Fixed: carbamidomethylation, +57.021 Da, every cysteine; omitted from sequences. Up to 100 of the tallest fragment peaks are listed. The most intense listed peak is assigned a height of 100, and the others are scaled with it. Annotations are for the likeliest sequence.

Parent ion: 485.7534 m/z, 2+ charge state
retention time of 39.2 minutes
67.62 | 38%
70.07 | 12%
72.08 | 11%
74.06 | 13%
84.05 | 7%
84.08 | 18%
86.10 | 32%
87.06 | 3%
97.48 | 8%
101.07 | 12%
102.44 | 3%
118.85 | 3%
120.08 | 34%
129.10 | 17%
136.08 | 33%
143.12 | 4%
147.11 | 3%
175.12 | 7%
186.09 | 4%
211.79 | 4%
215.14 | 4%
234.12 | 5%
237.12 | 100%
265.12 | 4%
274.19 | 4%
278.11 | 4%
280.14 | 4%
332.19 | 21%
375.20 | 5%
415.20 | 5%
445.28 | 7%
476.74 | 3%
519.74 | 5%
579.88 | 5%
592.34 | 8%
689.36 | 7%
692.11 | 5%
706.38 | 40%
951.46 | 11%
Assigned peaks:
74.06	a1
84.05	imm Q-17
84.08	imm K-17
86.10	imm L/I
87.06	imm N
101.07	imm Q
120.08	imm F
129.10	y1-18
136.08	imm Y
147.11	y1
186.09	GQ internal
237.12	a2
265.12	b2
278.11	YN internal
332.19	y3
375.20	NFL internal
445.28	y4
592.34	y5
689.36	y6-17
706.38	y6
Ranked matches:
  TYNFLGQK (very high)
Mods: none
Theoretical neutral mass: 969.4920 Da
Precursor mass error: +0.3 ppm
Backbone bonds with an ion: 5 of 7
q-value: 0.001
Observed mass: 969.492 Da
Residues the ladder does not order: T1-Y2, G6-Q7

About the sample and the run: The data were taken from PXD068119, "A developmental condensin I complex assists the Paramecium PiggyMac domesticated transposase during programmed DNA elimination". The sample is from Paramecium tetraurelia. Enzyme used for proteolysis: trypsin. Acquisition instrument: timsTOF Pro 2.